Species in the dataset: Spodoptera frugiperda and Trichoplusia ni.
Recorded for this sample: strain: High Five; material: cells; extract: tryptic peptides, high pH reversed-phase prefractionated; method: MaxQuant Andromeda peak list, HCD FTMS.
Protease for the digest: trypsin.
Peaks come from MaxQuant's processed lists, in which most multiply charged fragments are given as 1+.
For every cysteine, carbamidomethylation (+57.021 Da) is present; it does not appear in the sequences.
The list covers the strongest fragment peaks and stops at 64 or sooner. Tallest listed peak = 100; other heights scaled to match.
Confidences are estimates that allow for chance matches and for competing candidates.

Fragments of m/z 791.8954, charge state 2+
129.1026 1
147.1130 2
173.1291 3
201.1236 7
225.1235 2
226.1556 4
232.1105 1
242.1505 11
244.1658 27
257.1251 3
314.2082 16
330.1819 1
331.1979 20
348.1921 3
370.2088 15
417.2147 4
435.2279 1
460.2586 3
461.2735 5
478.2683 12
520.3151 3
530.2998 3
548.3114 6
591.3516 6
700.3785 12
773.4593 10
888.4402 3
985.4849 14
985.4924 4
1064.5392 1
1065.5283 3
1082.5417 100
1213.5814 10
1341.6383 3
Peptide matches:
* IQQMPPGMPSAAQAR (90%)
Chemical formula: C66H111N21O20S2; Calculated monoisotopic mass: 1581.7756 Da; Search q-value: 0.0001; Measured neutral mass: 1581.776 Da; Order not fixed by the main ion series: I1-Q2, G7-M8, P9-R15
Annotated peaks: 225.1235 b2-NH3, 242.1505 b2, 257.1251 int. QQ, 370.2088 b3, 700.3785 y7, 888.4402 y9, 985.4849 y10, 1064.5392 y11-H2O, 1065.5283 y11-NH3, 1082.5417 y11, 1213.5814 y12, 1341.6383 y13